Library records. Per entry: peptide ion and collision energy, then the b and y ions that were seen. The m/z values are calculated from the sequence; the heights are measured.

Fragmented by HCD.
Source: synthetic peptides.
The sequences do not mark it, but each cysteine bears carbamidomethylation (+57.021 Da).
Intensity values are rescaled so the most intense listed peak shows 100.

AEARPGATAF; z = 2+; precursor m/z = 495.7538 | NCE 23
```text
[166.086, 74] = y1
[201.087, 21] = b2
[237.123, 47] = y2
[272.124, 3] = b3
[327.172, 2] = b7^2
[338.171, 7] = y3
[377.696, 24] = b8^2
[395.714, 2] = y8^2
[413.214, 51] = b9^2
[428.225, 24] = b4
[460.235, 1] = y9^2
[563.282, 20] = y6
[582.299, 3] = b6
[653.337, 23] = b7
[719.383, 6] = y7
[754.384, 70] = b8
[790.421, 39] = y8
[825.421, 100] = b9
[919.463, 2] = y9
```

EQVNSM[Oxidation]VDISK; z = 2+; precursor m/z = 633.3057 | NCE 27
```text
[147.113, 12] = y1
[234.145, 60] = y2
[258.108, 54] = b2
[347.229, 20] = y3
[357.177, 8] = b3
[398.199, 2] = y7^2
[455.221, 7] = y8^2
[462.256, 35] = y4
[471.220, 1] = b4
[504.755, 14] = y9^2
[561.324, 22] = y5
[568.784, 3] = y10^2
[705.287, 1] = b6
[708.360, 19] = y6
[795.392, 54] = y7
[804.356, 2] = b7
[909.435, 100] = y8
[919.383, 2] = b8
[1008.503, 66] = y9
[1032.467, 2] = b9
[1119.499, 2] = b10
```

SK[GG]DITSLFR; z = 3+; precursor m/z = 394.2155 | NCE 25
```text
[175.119, 9] = y1
[218.139, 4] = y3^2
[223.106, 2] = b3^2
[261.655, 3] = y4^2
[312.179, 3] = y5^2
[322.187, 43] = y2
[330.177, 11] = b2
[435.271, 34] = y3
[445.204, 33] = b3
[522.303, 100] = y4
[558.288, 24] = b4
[623.351, 52] = y5
[659.336, 4] = b5
[736.435, 1] = y6
[746.368, 6] = b6
[851.462, 2] = y7
```

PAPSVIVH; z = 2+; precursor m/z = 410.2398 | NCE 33
```text
[156.077, 100] = y1
[169.097, 37] = b2
[255.145, 43] = y2
[266.150, 23] = b3
[326.195, 39] = y6^2
[353.182, 2] = b4
[368.229, 14] = y3
[452.250, 3] = b5
[467.298, 10] = y4
[554.330, 28] = y5
[565.334, 2] = b6
[651.382, 24] = y6
[722.420, 6] = y7
```

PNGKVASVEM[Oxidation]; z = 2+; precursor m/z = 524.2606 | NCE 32
```text
[166.053, 100] = y1
[212.103, 15] = b2
[269.124, 6] = b3
[295.096, 23] = y2
[394.164, 4] = y3
[397.219, 17] = b4
[441.738, 5] = b9^2
[481.196, 3] = y4
[496.288, 12] = b5
[567.325, 16] = b6
[654.357, 13] = b7
[753.425, 18] = b8
[836.418, 13] = y8
[882.468, 20] = b9
[950.461, 20] = y9
```

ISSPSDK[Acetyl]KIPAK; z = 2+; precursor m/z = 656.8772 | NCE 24
```text
[147.113, 11] = y1
[201.123, 7] = b2
[218.150, 7] = y2
[315.203, 59] = y3
[428.287, 6] = y4
[464.777, 2] = y8^2
[513.303, 94] = y9^2
[556.382, 3] = y5
[556.819, 100] = y10^2
[587.267, 3] = b6
[600.335, 48] = y11^2
[726.487, 7] = y6
[885.468, 7] = b8
[928.546, 7] = y8
[998.552, 43] = b9
[1025.599, 25] = y9
[1112.631, 12] = y10
[1166.642, 3] = b11
[1199.663, 6] = y11
```

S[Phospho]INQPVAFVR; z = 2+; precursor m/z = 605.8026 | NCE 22
```text
[175.119, 6] = y1
[274.187, 7] = y2
[281.090, 5] = b2
[344.711, 1] = y6^2
[395.133, 5] = b3
[408.740, 6] = y7^2
[421.256, 10] = y3
[465.761, 21] = y8^2
[492.293, 13] = y4
[523.191, 20] = b4
[591.361, 3] = y5
[688.414, 100] = y6
[719.312, 1] = b6
[790.349, 1] = b7
[816.473, 34] = y7
[930.516, 13] = y8
```

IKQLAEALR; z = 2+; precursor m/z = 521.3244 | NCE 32
```text
[175.119, 7] = y1
[242.186, 20] = b2
[288.203, 2] = y2
[359.240, 9] = y3
[370.245, 17] = b3
[400.735, 1] = y7^2
[464.782, 43] = y8^2
[483.329, 2] = b4
[488.283, 9] = y4
[559.320, 30] = y5
[672.404, 46] = y6
[800.462, 100] = y7
[928.557, 4] = y8
```

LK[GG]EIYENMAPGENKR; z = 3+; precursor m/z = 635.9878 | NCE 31
```text
[243.140, 2] = b3^2
[350.690, 34] = y6^2
[356.229, 3] = b2
[381.213, 1] = b5^2
[386.209, 5] = y7^2
[417.257, 2] = y3
[445.735, 2] = b6^2
[485.272, 4] = b3
[502.756, 10] = b7^2
[508.751, 2] = y9^2
[546.299, 1] = y4
[568.276, 4] = b8^2
[573.272, 1] = y10^2
[603.321, 9] = y5
[654.804, 3] = y11^2
[700.374, 100] = y6
[711.346, 3] = y12^2
[761.419, 7] = b5
[771.411, 17] = y7
[775.867, 8] = y13^2
[890.462, 10] = b6
[896.936, 4] = y14^2
[902.451, 4] = y8
[1004.505, 24] = b7
[1016.494, 3] = y9
[1135.545, 3] = b8
[1145.537, 1] = y10
[1206.582, 2] = b9
```